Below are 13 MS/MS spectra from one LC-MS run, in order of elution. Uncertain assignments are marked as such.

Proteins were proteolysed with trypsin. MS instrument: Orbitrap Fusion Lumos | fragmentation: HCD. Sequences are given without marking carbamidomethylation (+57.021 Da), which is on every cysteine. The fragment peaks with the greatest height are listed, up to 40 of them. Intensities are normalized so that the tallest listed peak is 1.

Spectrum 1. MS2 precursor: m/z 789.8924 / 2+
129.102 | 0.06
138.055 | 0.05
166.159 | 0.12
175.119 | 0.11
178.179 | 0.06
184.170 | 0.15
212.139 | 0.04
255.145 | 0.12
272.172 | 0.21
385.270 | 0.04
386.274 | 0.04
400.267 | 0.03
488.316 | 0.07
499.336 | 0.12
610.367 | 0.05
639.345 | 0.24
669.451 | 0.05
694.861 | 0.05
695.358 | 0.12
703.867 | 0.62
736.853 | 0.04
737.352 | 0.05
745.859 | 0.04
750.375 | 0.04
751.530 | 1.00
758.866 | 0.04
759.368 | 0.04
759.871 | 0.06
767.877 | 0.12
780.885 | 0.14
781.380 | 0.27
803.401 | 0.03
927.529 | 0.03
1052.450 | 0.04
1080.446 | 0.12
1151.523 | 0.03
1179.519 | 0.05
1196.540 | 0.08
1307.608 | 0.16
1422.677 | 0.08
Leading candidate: GDESGLAPTTEVKPR with a sodium ion in place of a proton (+21.982 Da) (unlocalised)
How sure: low
Alternative assignments: none in contention
Neutral mass: 1577.770 Da
Fragment assignments: 175.119 -> y1 | 255.145 -> y2-NH3 | 272.172 -> y2 | 400.267 -> y3 | 499.336 -> y4 | 610.367 -> y5-H2O | 694.861 -> y13-H2O^2+ | 695.358 -> y13-NH3^2+ | 703.867 -> y13^2+ | 780.885 -> precursor-H2O^2+ | 781.380 -> precursor-NH3^2+ | 927.529 -> y8 | 1052.450 -> a11 | 1080.446 -> b11 | 1151.523 -> a12 | 1179.519 -> b12 | 1307.608 -> b13

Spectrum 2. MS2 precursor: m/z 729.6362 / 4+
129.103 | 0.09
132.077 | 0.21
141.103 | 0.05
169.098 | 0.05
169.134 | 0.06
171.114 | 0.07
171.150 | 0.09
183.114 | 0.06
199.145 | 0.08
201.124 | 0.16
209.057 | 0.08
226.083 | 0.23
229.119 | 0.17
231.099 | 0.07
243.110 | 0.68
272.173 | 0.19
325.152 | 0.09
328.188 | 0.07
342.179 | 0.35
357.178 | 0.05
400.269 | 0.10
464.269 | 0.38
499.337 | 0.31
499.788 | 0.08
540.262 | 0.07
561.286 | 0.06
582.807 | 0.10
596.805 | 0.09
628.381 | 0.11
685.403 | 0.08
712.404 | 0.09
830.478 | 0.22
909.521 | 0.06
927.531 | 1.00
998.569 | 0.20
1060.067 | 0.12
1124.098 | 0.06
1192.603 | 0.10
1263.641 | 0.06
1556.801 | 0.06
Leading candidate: NQVVEVGAPVTHKGDESGLAPTTEVKPR
How sure: high
Alternative assignments: none in contention
Modifications: none
Precursor error: +0.3 ppm
Neutral mass: 2914.516 Da
Fragment assignments: 141.103 -> internal AP-CO | 169.098 -> internal AP | 171.114 -> internal GL | 171.150 -> internal VV-CO | 183.114 -> internal VT-H2O | 199.145 -> internal VV | 201.124 -> internal VT | 226.083 -> b2-NH3 | 229.119 -> internal VE | 231.099 -> internal TE | 243.110 -> b2 | 272.173 -> y2 | 325.152 -> b3-NH3 | 328.188 -> internal VVE | 342.179 -> b3 | 357.178 -> internal EVGA | 400.269 -> y3 | 464.269 -> y8^2+ | 499.337 -> y4 | 499.788 -> y9^2+ | 628.381 -> y5 | 712.404 -> y6-NH3 | 830.478 -> y7 | 909.521 -> y8-H2O | 927.531 -> y8 | 998.569 -> y9 | 1060.067 -> y20^2+ | 1124.098 -> y22^2+ | 1556.801 -> y15

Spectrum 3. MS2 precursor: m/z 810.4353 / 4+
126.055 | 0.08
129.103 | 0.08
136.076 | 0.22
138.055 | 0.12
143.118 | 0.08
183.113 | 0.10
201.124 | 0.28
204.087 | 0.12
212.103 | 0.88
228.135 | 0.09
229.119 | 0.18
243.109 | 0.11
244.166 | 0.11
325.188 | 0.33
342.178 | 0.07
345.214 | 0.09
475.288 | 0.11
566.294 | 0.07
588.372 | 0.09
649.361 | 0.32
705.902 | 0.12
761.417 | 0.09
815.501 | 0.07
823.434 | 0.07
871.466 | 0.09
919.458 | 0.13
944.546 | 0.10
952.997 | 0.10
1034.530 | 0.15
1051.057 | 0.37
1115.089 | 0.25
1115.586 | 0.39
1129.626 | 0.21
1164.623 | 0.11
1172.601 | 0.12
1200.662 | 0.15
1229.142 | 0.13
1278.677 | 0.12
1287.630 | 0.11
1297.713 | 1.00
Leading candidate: unidentified
Neutral mass: 3237.712 Da

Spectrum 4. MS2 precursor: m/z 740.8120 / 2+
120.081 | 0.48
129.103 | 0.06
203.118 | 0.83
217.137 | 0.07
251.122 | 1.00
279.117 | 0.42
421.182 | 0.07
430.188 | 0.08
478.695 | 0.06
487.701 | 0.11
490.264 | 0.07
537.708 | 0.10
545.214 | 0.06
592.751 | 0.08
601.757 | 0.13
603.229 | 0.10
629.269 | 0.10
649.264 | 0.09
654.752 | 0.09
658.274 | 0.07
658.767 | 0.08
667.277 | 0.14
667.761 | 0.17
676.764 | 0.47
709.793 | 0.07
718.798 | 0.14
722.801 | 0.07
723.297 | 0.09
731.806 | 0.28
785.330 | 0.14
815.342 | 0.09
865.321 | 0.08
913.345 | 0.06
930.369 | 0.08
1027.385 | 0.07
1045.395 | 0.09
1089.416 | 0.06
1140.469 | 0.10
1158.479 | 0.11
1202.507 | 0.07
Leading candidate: FMLDDMSITANGK with a calcium ion in place of two protons (+37.947 Da); the site is not settled
How sure: low
Alternative assignments: none in contention
Neutral mass: 1479.609 Da
Fragment assignments: 120.081 -> imm. F | 129.103 -> y1-H2O | 251.122 -> a2 | 279.117 -> b2 | 478.695 -> y9-H2O^2+ | 487.701 -> y9^2+ | 490.264 -> y5 | 545.214 -> y10^2+ | 592.751 -> y11-H2O^2+ | 601.757 -> y11^2+ | 658.274 -> y12-H2O^2+ | 658.767 -> y12-NH3^2+ | 667.277 -> y12^2+ | 731.806 -> precursor-H2O^2+ | 1089.416 -> y10 | 1202.507 -> y11

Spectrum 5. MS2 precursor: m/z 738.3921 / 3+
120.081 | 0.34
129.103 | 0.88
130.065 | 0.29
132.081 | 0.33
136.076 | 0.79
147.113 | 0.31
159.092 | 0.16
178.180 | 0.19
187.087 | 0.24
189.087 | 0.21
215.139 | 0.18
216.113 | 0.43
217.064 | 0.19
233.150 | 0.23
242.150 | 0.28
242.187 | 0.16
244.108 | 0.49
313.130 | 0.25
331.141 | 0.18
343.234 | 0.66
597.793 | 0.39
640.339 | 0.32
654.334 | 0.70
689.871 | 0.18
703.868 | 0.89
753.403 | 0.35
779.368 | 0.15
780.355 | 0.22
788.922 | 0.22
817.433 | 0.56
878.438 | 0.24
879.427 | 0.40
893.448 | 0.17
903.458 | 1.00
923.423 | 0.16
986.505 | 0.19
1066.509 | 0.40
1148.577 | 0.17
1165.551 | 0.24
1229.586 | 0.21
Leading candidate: KLPETGTHDSAGLVVAGLM[+15.9949]STL
How sure: high
Alternative assignments: none in contention
Modifications: oxidation on M19
Precursor error: +6.1 ppm
Neutral mass: 2212.154 Da
Fragment assignments: 215.139 -> y2-H2O | 233.150 -> y2 | 242.150 -> internal AGL | 242.187 -> b2 | 597.793 -> b12^2+ | 654.334 -> b13^2+ | 703.868 -> b14^2+ | 753.403 -> b15^2+ | 788.922 -> b16^2+ | 817.433 -> b17^2+ | 1066.509 -> b10

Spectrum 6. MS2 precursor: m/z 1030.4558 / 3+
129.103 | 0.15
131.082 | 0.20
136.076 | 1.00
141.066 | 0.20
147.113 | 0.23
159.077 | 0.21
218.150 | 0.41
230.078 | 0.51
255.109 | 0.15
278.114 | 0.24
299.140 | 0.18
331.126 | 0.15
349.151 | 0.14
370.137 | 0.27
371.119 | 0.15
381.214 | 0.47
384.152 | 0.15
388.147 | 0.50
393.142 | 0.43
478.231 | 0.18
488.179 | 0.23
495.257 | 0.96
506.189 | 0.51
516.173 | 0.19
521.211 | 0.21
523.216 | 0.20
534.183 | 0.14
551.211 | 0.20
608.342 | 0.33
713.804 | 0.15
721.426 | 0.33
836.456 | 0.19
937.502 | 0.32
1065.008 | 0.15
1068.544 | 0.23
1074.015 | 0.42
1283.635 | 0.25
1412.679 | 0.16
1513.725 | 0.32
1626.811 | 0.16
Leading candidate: GTNDYYNDPN[+0.9840]GNHLTESQMTDLINYAK
How sure: high
Alternative assignments: GTNDYYNDPNGN[+0.9840]HLTESQMTDLINYAK (very low)
Same sequence; the site is what is uncertain.
Modifications: deamidation on N10
Precursor error: +3.2 ppm
Neutral mass: 3088.346 Da
Fragment assignments under the best match: 129.103 -> y1-H2O | 131.082 -> a2 | 136.076 -> imm. Y | 141.066 -> b2-H2O | 147.113 -> y1 | 159.077 -> b2 | 218.150 -> y2 | 230.078 -> internal ND | 255.109 -> b3-H2O | 278.114 -> internal YN | 331.126 -> internal TND | 349.151 -> internal NYA | 370.137 -> b4-H2O | 371.119 -> b4-NH3 | 381.214 -> y3 | 384.152 -> internal PN[+0.9840]GN | 388.147 -> b4 | 393.142 -> internal NDY | 478.231 -> y4-NH3 | 495.257 -> y4 | 521.211 -> internal PN[+0.9840]GNH | 523.216 -> a5 | 534.183 -> b5-NH3 | 551.211 -> b5 | 608.342 -> y5 | 721.426 -> y6 | 836.456 -> y7 | 937.502 -> y8 | 1065.008 -> y19-H2O^2+ | 1068.544 -> y9 | 1074.015 -> y19^2+ | 1283.635 -> y11 | 1412.679 -> y12 | 1513.725 -> y13 | 1626.811 -> y14

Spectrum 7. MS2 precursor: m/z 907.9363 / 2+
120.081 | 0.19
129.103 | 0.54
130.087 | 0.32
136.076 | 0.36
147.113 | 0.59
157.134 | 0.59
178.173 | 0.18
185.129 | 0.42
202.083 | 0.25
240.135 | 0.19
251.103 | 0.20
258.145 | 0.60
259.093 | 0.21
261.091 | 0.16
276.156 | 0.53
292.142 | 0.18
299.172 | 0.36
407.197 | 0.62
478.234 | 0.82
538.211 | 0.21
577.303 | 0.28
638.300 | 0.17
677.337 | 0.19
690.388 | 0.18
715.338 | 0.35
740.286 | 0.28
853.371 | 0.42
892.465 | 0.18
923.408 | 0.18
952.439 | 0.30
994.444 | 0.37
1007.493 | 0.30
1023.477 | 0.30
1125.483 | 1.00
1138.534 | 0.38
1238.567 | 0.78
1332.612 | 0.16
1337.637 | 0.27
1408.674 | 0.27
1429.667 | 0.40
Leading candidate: AINSPGHMDAMLVAMEK
How sure: very high
Alternative assignments: none in contention
Modifications: none
Precursor error: +3.1 ppm
Neutral mass: 1813.858 Da
Fragment assignments: 129.103 -> y1-H2O | 130.087 -> y1-NH3 | 147.113 -> y1 | 157.134 -> a2 | 185.129 -> b2 | 202.083 -> internal NS | 258.145 -> y2-H2O | 261.091 -> internal ME | 276.156 -> y2 | 292.142 -> internal PGH | 299.172 -> b3 | 407.197 -> y3 | 478.234 -> y4 | 538.211 -> internal PGHMD | 577.303 -> y5 | 638.300 -> y11^2+ | 677.337 -> b7 | 690.388 -> y6 | 715.338 -> y13^2+ | 892.465 -> y8 | 923.408 -> b9 | 994.444 -> b10 | 1007.493 -> y9 | 1125.483 -> b11 | 1138.534 -> y10 | 1238.567 -> b12 | 1332.612 -> y12 | 1337.637 -> b13 | 1408.674 -> b14 | 1429.667 -> y13

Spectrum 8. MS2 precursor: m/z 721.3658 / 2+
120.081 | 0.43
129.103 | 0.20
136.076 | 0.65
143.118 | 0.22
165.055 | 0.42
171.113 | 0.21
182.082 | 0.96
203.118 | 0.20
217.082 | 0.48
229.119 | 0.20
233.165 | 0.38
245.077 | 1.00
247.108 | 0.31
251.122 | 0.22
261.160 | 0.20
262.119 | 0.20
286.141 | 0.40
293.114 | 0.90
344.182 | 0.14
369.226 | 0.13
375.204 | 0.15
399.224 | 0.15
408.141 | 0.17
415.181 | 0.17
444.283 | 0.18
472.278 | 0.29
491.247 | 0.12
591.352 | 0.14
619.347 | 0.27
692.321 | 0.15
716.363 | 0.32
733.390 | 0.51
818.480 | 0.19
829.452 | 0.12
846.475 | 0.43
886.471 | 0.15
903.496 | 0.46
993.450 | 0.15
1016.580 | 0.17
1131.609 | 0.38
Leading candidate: KTEIFNIGLDEY
How sure: very high
Alternative assignments: none in contention
Modifications: none
Precursor error: +2.3 ppm
Neutral mass: 1440.717 Da
Fragment assignments: 120.081 -> imm. F | 136.076 -> imm. Y | 143.118 -> internal IG-CO | 171.113 -> internal IG | 182.082 -> y1 | 217.082 -> internal DE-CO | 229.119 -> internal LD | 233.165 -> internal IF-CO | 245.077 -> internal DE | 261.160 -> internal IF | 262.119 -> internal FN | 286.141 -> internal GLD | 293.114 -> y2-H2O | 344.182 -> internal TEI | 375.204 -> internal IFN | 399.224 -> internal IGLD | 408.141 -> y3-H2O | 415.181 -> internal GLDE | 444.283 -> a4 | 472.278 -> b4 | 591.352 -> a5 | 619.347 -> b5 | 716.363 -> b6-NH3 | 733.390 -> b6 | 818.480 -> a7 | 829.452 -> b7-NH3 | 846.475 -> b7 | 886.471 -> b8-NH3 | 903.496 -> b8 | 1016.580 -> b9 | 1131.609 -> b10

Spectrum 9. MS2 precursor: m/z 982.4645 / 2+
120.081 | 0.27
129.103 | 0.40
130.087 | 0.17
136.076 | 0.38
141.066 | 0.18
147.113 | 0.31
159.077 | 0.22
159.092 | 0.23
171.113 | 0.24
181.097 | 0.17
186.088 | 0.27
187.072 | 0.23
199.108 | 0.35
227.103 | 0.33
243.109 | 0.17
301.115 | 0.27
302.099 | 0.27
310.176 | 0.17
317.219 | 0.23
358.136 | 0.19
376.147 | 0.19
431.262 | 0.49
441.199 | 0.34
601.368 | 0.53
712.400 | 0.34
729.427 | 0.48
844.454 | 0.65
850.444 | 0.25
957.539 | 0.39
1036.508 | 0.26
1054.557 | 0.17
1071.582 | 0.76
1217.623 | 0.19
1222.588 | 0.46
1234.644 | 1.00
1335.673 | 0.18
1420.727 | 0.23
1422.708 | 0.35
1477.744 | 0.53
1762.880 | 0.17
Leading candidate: NADGQ[+0.9840]GWYNLDQGLNGIK
How sure: moderate
Alternative assignments: NADGQGWYNLDQGLNGIK selected as M+1 (very low); N[+0.9840]ADGQGWYNLDQGLNGIK (very low)
Neutral mass: 1962.914 Da
Fragment assignments under the best match: 129.103 -> y1-H2O | 130.087 -> y1-NH3 | 136.076 -> imm. Y | 147.113 -> y1 | 159.077 -> internal AD-CO | 159.092 -> imm. W | 171.113 -> internal GL | 186.088 -> b2 | 187.072 -> internal AD | 301.115 -> b3 | 302.099 -> internal DGQ[+0.9840] | 317.219 -> y3 | 358.136 -> b4 | 431.262 -> y4 | 601.368 -> y6 | 712.400 -> y7-NH3 | 729.427 -> y7 | 844.454 -> y8 | 957.539 -> y9 | 1054.557 -> y10-NH3 | 1071.582 -> y10 | 1217.623 -> y11-NH3 | 1234.644 -> y11 | 1420.727 -> y12 | 1477.744 -> y13

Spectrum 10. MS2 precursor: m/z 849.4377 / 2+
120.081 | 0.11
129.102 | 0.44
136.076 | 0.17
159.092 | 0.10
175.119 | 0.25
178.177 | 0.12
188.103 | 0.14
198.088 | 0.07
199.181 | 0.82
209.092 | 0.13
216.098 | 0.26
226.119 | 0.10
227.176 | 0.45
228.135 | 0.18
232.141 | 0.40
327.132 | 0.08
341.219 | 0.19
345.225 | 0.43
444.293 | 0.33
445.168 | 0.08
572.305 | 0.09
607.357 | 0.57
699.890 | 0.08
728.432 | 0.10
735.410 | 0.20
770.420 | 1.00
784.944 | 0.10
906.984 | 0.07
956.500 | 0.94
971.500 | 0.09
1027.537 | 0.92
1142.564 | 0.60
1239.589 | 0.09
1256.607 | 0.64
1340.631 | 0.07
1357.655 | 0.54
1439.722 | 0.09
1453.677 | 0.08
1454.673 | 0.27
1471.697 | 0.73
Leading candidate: ILNTNDAWYYVLGR
How sure: very high
Alternative assignments: none in contention
Modifications: none
Precursor error: +2.1 ppm
Neutral mass: 1696.861 Da
Fragment assignments: 136.076 -> imm. Y | 159.092 -> imm. W | 175.119 -> y1 | 188.103 -> internal NT-CO | 198.088 -> internal NT-H2O | 199.181 -> a2 | 216.098 -> internal NT | 227.176 -> b2 | 228.135 -> internal LN | 232.141 -> y2 | 327.132 -> internal YY | 341.219 -> b3 | 345.225 -> y3 | 444.293 -> y4 | 445.168 -> internal NTND | 607.357 -> y5 | 770.420 -> y6 | 956.500 -> y7 | 1027.537 -> y8 | 1142.564 -> y9 | 1239.589 -> y10-NH3 | 1256.607 -> y10 | 1340.631 -> y11-NH3 | 1357.655 -> y11 | 1453.677 -> y12-H2O | 1454.673 -> y12-NH3 | 1471.697 -> y12

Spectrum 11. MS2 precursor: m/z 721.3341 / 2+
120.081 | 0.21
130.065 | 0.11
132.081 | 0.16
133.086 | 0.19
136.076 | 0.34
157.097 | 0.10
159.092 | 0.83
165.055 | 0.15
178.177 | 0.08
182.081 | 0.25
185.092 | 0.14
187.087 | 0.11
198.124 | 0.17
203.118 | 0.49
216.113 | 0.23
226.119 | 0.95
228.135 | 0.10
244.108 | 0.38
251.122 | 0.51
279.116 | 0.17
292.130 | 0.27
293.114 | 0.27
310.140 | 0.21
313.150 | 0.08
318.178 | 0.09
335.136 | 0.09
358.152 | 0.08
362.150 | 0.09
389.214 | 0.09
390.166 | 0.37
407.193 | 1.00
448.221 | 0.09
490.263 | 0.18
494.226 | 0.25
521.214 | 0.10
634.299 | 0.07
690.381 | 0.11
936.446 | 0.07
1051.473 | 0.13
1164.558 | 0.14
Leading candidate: GWWGYNLASPQY
How sure: high
Alternative assignments: none in contention
Modifications: none
Precursor error: +5.1 ppm
Neutral mass: 1440.654 Da
Fragment assignments: 136.076 -> imm. Y | 157.097 -> internal SP-CO | 159.092 -> imm. W | 182.081 -> y1 | 185.092 -> internal SP | 198.124 -> internal PQ-CO | 216.113 -> a2 | 226.119 -> internal PQ | 228.135 -> internal NL | 244.108 -> b2 | 292.130 -> y2-H2O | 293.114 -> y2-NH3 | 310.140 -> y2 | 313.150 -> internal SPQ | 335.136 -> internal GYN | 390.166 -> y3-NH3 | 407.193 -> y3 | 448.221 -> internal GYNL | 494.226 -> y4 | 521.214 -> internal WGYN

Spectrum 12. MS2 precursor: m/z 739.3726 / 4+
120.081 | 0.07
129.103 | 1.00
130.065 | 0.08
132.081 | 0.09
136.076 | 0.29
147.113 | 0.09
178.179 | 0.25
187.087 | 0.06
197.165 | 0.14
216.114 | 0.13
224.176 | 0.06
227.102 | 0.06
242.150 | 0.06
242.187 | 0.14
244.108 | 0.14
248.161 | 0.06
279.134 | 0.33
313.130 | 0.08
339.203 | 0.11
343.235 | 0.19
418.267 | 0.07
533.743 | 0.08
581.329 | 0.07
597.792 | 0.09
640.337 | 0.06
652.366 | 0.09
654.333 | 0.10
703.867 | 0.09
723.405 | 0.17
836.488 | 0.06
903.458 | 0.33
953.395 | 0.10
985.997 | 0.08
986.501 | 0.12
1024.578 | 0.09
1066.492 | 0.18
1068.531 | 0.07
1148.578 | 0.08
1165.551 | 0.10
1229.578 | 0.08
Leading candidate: no reliable match
Neutral mass: 2953.461 Da

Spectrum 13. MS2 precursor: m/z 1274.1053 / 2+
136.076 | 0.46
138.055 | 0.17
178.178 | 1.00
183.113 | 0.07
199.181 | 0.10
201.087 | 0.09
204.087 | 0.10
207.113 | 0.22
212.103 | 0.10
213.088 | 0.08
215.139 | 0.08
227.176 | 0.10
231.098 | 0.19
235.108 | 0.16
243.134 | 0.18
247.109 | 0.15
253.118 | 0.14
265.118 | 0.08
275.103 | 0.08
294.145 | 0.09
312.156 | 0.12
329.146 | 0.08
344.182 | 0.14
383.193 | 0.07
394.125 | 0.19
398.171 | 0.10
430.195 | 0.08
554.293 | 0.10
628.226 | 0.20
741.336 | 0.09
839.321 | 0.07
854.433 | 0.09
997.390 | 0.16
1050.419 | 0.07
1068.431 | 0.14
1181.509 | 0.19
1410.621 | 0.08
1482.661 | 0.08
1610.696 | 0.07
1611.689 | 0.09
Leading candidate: AYYDDPNGTALTQAEVTELIEYA
How sure: high
Alternative assignments: none in contention
Modifications: none
Precursor error: +10.2 ppm
Neutral mass: 2546.196 Da
Fragment assignments: 136.076 -> imm. Y | 207.113 -> a2 | 235.108 -> b2 | 253.118 -> y2 | 329.146 -> internal QAE | 344.182 -> internal TEL | 394.125 -> internal YDD | 398.171 -> b3 | 430.195 -> internal TQAE | 554.293 -> internal PNGTAL | 628.226 -> b5 | 839.321 -> b7 | 997.390 -> b9 | 1050.419 -> b10-H2O | 1068.431 -> b10 | 1181.509 -> b11 | 1410.621 -> b13 | 1610.696 -> b15 | 1611.689 -> b15 isotope